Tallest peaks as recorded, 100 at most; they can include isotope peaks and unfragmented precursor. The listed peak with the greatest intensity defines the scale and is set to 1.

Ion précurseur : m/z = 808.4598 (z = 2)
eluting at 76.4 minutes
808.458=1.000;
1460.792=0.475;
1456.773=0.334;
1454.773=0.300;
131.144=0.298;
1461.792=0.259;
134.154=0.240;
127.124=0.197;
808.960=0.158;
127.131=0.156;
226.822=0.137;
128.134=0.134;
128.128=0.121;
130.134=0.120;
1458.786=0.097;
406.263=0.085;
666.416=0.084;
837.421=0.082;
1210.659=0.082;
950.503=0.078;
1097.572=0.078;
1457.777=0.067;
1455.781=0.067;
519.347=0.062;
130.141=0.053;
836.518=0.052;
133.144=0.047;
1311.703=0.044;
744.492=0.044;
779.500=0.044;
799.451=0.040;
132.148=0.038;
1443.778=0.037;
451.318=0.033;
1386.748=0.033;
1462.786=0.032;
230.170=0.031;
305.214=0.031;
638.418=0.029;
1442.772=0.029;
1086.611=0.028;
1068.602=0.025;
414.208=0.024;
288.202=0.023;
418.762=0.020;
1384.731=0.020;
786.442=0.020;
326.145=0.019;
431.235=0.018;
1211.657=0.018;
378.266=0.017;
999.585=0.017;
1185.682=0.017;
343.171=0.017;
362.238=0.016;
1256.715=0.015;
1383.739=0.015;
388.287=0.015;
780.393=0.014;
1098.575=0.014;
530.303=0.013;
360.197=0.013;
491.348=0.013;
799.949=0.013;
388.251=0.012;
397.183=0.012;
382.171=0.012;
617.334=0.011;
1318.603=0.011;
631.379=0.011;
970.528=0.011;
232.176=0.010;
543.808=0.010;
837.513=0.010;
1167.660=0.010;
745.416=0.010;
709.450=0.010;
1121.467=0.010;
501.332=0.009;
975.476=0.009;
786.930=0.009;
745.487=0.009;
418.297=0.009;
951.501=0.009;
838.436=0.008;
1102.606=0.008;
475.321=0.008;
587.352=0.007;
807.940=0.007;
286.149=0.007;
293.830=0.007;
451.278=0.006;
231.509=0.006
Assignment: [+304.2071]-TLFLGYSVAGQR 0.99
Modified residues: a TMTpro tag on the N-terminus; Elemental formula: C68[13C]7H119N17[15N]2O20; Monoisotopic mass: 1614.9054 Da; Bond coverage: 9 of 11; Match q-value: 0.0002; Residues whose order the peaks leave open: G10-R12
Assigned peaks: prec++ at 808.458, reporter at 131.144, reporter at 134.154, reporter at 127.124, prec++ isotope at 808.960, reporter at 127.131, reporter at 128.134, reporter at 128.128, reporter at 130.134, b1 at 406.263, b3 at 666.416, y8 at 837.421, y11 at 1210.659, y9 at 950.503, y10 at 1097.572, b2 at 519.347, reporter at 130.141, b5 at 836.518, reporter at 133.144, b4 at 779.500, prec-H2O++ at 799.451, reporter at 132.148, intact tag at 305.214, a3 at 638.418, b7 at 1086.611, b7-H2O at 1068.602, y4-NH3 at 414.208, y4 at 431.235, y11 isotope at 1211.657, a1 at 378.266, b6 at 999.585, b8 at 1185.682, y3-NH3 at 343.171, b9 at 1256.715, y7 at 780.393, y10 isotope at 1098.575, y5 at 530.303, y3 at 360.197, a2 at 491.348, prec-H2O++ isotope at 799.949, y6 at 617.334, b8-H2O at 1167.660, b2-H2O at 501.332, y9 isotope at 951.501, y2-NH3 at 286.149

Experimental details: Proteolysis: trypsin. Data were collected on Orbitrap Fusion Lumos.